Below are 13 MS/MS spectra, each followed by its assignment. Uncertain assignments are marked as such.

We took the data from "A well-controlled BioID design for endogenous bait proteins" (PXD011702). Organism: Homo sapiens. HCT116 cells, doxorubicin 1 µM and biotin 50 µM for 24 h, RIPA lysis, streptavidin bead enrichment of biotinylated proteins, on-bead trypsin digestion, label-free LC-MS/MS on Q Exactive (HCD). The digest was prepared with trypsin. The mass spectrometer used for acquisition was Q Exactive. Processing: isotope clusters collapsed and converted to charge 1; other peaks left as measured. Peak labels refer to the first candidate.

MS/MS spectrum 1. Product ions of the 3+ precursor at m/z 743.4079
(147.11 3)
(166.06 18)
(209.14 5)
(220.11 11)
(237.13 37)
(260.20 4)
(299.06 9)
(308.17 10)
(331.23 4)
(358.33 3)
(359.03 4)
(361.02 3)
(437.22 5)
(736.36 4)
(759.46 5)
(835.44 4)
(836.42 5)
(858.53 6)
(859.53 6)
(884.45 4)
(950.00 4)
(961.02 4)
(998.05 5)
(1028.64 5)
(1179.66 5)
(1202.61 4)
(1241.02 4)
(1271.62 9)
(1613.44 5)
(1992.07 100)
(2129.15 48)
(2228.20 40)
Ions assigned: y1 147.11, y2 260.20, y3 331.23, y7 759.46, y8 858.53, y10 1028.64, y11 1179.66, y18^2 961.02, y19 1992.07, y20 2129.15, b2 237.13, b3 308.17, b4 437.22, b7 736.36, b8 835.44, b12 1271.62, b16^2 836.42, a2 209.14, prec 2228.20, y8 isotope 859.53
First choice: VHAELADVLTEAVVDSILAIK and a sodium ion in place of a proton (+21.982 Da), position not fixed by the fragments
Confidence: 90%

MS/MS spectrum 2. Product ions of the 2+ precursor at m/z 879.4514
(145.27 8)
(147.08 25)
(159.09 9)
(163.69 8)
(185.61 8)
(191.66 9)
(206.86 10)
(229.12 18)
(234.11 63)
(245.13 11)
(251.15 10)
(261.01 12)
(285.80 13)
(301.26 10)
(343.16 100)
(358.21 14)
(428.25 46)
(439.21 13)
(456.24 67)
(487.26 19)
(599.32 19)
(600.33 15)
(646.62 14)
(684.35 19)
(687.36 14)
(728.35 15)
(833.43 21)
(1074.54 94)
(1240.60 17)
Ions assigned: y1 147.08, y2 234.11, y7 833.43, y10 1074.54, b2 229.12, b3 343.16, b4 456.24, b6 684.35, b4-17 439.21, a4 428.25, int(PF) 245.13, int(PFL) 358.21, int(PFLEL) 600.33, int(PFLELS) 687.36
First choice: IDNLIDPGSPFLELSQ
Confidence: 90%
Modifications: none
Calculated monoisotopic mass: 1756.8883 Da
Matched intensity: 74%
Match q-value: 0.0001
Specificity: one end was not made by the enzyme
Order not shown by the fragments: I1-D2, I5-D6, P7-S9, P10-L14

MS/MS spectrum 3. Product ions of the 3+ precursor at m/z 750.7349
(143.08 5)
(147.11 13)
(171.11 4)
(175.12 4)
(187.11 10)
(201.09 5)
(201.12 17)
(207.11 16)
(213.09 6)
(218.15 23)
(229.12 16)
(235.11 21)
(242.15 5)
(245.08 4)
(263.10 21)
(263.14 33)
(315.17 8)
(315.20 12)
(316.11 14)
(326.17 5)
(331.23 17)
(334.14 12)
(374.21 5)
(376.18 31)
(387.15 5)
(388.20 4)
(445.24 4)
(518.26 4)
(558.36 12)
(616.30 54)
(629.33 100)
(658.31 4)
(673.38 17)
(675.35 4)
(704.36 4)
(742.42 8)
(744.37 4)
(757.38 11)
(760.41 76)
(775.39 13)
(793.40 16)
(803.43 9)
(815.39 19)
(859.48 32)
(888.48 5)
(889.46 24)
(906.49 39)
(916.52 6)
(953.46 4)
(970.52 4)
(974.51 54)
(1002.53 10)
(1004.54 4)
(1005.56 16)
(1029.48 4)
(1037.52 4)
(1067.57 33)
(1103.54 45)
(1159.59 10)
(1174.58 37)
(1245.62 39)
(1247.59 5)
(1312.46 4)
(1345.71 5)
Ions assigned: y1 147.11, y2 218.15, y3 331.23, y5 558.36, y6 673.38, y7 760.41, y8 859.48, y9 974.51, y10 1103.54, y11 1174.58, y12 1245.62, b2 235.11, b8 793.40, b9 906.49, b10 1005.56, y2-17 201.12, b5-18 518.26, b7-18 704.36, b8-18 775.39, b9-18 888.48, a2 207.11, int(AA) 143.08, int(VA) 171.11, int(VS) 187.11, int(AE) 201.09, int(VAA) 242.15, int(ED) 245.08, int(AED) 316.11, int(AAED) 387.15
First choice: YASTIVSALVAAEDVSDNIIAK
Confidence: 99%
Modifications: none
Calculated monoisotopic mass: 2249.1791 Da
Matched intensity: 54%
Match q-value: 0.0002
Specificity: one end was not made by the enzyme
Order not shown by the fragments: Y1-A2, S3-A8, N18-I19

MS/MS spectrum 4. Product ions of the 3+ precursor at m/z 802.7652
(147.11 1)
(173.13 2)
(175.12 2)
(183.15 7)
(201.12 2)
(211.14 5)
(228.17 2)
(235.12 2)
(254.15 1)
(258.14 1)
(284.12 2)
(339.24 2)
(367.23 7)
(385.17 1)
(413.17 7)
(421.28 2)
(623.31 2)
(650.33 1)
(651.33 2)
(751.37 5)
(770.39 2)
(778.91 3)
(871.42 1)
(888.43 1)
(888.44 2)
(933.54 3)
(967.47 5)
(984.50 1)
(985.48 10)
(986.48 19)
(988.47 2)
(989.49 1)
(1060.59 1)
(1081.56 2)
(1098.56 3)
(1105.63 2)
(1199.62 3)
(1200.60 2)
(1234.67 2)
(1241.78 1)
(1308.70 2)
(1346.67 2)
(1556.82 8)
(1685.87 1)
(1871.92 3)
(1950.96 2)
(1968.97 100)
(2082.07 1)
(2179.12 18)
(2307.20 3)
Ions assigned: y1 175.12, y5 650.33, y6 751.37, y7 888.43, y8 985.48, y9 1098.56, y10 1199.62, y11 1346.67, y13 1556.82, y13^2 778.91, y14 1685.87, y16 1871.92, y17 1968.97, y18 2082.07, y19 2179.12, y20 2307.20, b2 228.17, b10 1060.59, b12 1308.70, y8-18 967.47, y9-17 1081.56, y13-17^2 770.39, y17-18 1950.96, b2-17 211.14, b4-17 421.28, int(PH) 235.12, int(PGE) 284.12, int(KPL) 339.24, int(PGEE) 413.17, int(PLPGEE) 623.31
First choice: VKPLPGEEPLFTIPHTQEAFR
Confidence: 99%
Modifications: none
Calculated monoisotopic mass: 2405.2743 Da
Matched intensity: 77%
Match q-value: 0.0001
Specificity: one end was not made by the enzyme
Order not shown by the fragments: G6-E7, P9-L10, Q17-F20

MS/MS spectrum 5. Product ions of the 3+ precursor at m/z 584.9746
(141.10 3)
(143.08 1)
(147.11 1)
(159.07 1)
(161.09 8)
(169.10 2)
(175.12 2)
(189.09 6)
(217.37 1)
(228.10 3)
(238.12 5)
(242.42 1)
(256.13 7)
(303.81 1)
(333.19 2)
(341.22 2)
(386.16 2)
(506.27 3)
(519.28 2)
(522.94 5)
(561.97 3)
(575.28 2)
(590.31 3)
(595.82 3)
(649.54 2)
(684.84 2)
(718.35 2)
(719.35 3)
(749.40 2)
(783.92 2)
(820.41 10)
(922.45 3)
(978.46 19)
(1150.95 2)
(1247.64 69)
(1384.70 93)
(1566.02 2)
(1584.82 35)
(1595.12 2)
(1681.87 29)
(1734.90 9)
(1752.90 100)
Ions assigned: y1 175.12, y3 333.19, y13^2 595.82, y14 1247.64, y15 1384.70, y16^2 749.40, y17 1584.82, y18 1681.87, b2 169.10, b3 256.13, b5 506.27, b3-18 238.12, a2 141.10, prec 1752.90, int(SA) 159.07
First choice: APSIHGGSGGR[Methyl]GVSVSSAR
Confidence: 75%
Other contenders: something else 25%

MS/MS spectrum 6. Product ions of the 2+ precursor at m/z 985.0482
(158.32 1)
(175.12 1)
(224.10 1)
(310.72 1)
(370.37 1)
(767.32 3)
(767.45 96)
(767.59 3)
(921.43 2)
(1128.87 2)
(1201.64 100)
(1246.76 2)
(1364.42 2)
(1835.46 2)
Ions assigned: nothing assigned
First choice: no peptide assigned

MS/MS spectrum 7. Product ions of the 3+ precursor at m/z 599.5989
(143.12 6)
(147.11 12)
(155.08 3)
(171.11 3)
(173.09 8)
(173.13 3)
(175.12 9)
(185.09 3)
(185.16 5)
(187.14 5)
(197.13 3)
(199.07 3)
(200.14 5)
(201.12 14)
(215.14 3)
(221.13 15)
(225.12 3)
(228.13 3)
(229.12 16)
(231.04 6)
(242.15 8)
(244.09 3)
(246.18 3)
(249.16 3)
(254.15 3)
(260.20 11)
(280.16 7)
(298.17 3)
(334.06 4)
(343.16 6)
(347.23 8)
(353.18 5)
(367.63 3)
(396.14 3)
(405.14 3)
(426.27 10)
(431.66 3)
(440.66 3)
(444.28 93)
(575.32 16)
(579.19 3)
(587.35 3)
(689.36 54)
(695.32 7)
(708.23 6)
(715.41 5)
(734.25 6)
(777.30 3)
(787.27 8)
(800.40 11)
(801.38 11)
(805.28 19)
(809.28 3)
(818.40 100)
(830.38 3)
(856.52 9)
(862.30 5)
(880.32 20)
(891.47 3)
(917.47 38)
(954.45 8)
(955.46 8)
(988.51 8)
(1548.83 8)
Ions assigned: y1 147.11, y2 260.20, y3 347.23, y4 444.28, y5 575.32, y6 689.36, y7 818.40, y8 917.47, y9 988.51, b4 708.23, b5 809.28, b6 880.32, y4-18 426.27, y7-18 800.40, y7-17 801.38, b6-18 862.30, int(AV-28) 143.12, int(TA-18) 155.08, int(AV) 171.11, int(TA) 173.09, int(SL-28) 173.13, int(PS) 185.09, int(SL) 201.12, int(LD) 229.12, int(EN) 244.09, int(PSL-18) 280.16, int(PSL) 298.17, int(VEN) 343.16
First choice: AC[Glutathione]LDTAVENMPSLK
Confidence: 85%
Other contenders: something else 15%
Modifications: glutathionylation on C2
Calculated monoisotopic mass: 1795.7791 Da
Matched intensity: 71%
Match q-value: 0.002
Order not shown by the fragments: A1-D4

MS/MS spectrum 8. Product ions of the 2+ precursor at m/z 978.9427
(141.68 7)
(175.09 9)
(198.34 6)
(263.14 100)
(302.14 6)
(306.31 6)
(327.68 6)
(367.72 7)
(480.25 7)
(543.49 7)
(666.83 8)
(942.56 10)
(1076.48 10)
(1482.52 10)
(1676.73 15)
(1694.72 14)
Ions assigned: nothing assigned
First choice: none found

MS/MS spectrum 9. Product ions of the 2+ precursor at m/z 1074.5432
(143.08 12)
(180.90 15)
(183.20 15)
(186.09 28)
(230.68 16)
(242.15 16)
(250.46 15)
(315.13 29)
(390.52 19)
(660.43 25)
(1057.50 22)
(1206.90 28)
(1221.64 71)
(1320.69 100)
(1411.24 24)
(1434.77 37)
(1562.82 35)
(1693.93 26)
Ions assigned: y6 660.43, y11 1221.64, y12 1320.69, y14 1562.82, b2 186.09, b3 315.13, int(AA) 143.08
First choice: NAEAAEEIVDCITESLSILK
Confidence: 90%
Modifications: none
Calculated monoisotopic mass: 2147.0668 Da
Matched intensity: 56%
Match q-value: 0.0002
Specificity: one end was not made by the enzyme
Order not shown by the fragments: N1-A2, A4-E6, E7-I8, D10-E14, S15-K20

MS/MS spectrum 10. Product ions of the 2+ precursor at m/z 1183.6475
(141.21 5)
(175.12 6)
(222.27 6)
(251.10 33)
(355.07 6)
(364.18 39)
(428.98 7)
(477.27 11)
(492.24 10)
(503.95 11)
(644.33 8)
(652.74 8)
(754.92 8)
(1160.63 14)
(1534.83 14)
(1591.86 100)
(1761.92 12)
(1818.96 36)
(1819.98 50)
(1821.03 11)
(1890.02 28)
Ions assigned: y1 175.12, y9 1160.63, y13 1534.83, y14 1591.86, y16 1761.92, y17 1818.96, y18 1890.02, b2 251.10, b3 364.18, b4 477.27, b7-18 644.33
First choice: SYIIAGGLGGFGLELAQW[Trp->Kynurenin]LIQR
Confidence: 35%
Other contenders: something else 65%

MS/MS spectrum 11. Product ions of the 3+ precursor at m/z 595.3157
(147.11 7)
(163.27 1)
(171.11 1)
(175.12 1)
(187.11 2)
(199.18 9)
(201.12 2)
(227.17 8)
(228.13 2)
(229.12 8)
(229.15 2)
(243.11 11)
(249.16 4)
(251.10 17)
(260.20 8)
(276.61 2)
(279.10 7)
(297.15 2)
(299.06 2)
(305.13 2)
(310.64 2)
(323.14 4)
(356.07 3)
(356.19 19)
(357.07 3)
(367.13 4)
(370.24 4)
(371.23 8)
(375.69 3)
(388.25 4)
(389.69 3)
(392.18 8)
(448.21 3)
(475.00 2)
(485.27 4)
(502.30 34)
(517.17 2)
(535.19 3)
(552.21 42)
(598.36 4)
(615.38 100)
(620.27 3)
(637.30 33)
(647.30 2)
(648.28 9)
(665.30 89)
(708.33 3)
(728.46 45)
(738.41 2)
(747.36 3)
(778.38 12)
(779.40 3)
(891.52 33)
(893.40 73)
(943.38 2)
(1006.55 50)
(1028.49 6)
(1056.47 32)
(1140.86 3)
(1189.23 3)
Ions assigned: y1 147.11, y2 260.20, y3 388.25, y4 502.30, y5 615.38, y6 728.46, y7 891.52, y8 1006.55, b3 323.14, b6 552.21, b6^2 276.61, b7 665.30, b8 778.38, b8^2 389.69, b9 893.40, b10 1056.47, y3-18 370.24, y3-17 371.23, y4-17 485.27, y5-17 598.36, b3-18 305.13, b6-17 535.19, b7-17 648.28, a7 637.30, int(II-28) 199.18, int(DI-28) 201.12, int(II) 227.17, int(LN) 228.13, int(DI) 229.12, int(NQ) 243.11, int(DY-28) 251.10, int(DY) 279.10, int(LNQ) 356.19, int(HGGD) 367.13, int(IDY) 392.18
First choice: ANHGGDIIDYLLNQLK
Confidence: 99%
Modifications: none
Calculated monoisotopic mass: 1782.9264 Da
Matched intensity: 92%
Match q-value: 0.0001
Specificity: one end was not made by the enzyme
Order not shown by the fragments: A1-H3, G4-D6

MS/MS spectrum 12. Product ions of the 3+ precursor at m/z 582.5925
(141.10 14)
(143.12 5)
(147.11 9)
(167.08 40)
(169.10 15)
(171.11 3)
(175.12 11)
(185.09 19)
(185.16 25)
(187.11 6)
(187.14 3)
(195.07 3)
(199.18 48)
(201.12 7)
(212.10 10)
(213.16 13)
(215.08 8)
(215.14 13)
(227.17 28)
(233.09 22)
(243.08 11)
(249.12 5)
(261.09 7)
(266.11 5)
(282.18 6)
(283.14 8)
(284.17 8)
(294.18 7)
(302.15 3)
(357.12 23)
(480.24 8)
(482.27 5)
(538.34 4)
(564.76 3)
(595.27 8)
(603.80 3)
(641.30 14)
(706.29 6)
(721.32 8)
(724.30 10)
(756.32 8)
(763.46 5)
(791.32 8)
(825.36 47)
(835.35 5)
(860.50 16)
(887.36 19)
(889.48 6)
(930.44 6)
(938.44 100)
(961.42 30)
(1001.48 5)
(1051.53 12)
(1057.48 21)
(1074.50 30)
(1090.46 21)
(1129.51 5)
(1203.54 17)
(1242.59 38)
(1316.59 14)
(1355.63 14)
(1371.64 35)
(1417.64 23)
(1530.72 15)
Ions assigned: y1 147.11, y2 284.17, y7 1090.46, y8 1203.54, y10 1371.64, b2 261.09, b2-18 243.08, b3-18 357.12, b12-18^2 791.32, a2 233.09
First choice: EMNPALGIDC[Glutathione]LHK
Confidence: 85%
Other contenders: something else 15%
Modifications: glutathionylation on C10
Calculated monoisotopic mass: 1744.7583 Da
Matched intensity: 17%
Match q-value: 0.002
Order not shown by the fragments: E1-M2, P4-A5, G7-L11

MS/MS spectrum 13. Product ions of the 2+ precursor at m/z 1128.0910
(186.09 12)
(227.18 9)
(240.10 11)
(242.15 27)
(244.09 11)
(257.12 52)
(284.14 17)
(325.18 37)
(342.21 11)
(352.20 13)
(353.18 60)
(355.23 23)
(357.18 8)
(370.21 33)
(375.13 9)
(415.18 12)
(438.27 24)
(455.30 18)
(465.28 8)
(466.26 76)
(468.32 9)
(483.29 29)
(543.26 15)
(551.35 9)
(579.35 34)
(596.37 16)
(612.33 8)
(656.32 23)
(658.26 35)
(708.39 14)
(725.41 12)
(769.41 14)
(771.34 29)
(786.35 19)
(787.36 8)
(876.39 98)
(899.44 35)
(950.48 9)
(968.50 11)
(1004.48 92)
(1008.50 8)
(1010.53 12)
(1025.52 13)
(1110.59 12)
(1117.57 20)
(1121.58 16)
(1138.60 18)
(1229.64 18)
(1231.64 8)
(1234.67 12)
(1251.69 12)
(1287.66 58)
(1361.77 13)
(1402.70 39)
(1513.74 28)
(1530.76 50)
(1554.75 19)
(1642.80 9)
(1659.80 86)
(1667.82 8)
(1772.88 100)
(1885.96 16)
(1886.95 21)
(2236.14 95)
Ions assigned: y8 876.39, y9 1004.48, y10 1117.57, y12 1287.66, y13 1402.70, y14 1530.76, y15 1659.80, y16 1772.88, y17 1885.96, b2 186.09, b3 257.12, b4 370.21, b5 483.29, b6 596.37, b7 725.41, b9 968.50, b10 1025.52, b11 1138.60, b12 1251.69, y14-17 1513.74, b3-17 240.10, b4-18 352.20, b4-17 353.18, b5-18 465.28, b5-17 466.26, b6-17 579.35, b7-17 708.39, b9-18 950.48, b10-17 1008.50, b11-17 1121.58, b12-17 1234.67, b13-18 1361.77, a4 342.21, a5 455.30, int(LL) 227.18, int(GAL) 242.15, int(QD) 244.09, int(PW) 284.14, int(GALL) 355.23, int(GGEI) 357.18, int(MGGE) 375.13, int(PWM) 415.18, int(PWMGGE) 658.26, y17 isotope 1886.95
First choice: QGALLLEQDGIIKPWMGGEIS
Confidence: 99%
Modifications: none
Calculated monoisotopic mass: 2254.1668 Da
Matched intensity: 76%
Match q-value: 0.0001
Specificity: one end was not made by the enzyme
Order not shown by the fragments: Q1-G2, P14-S21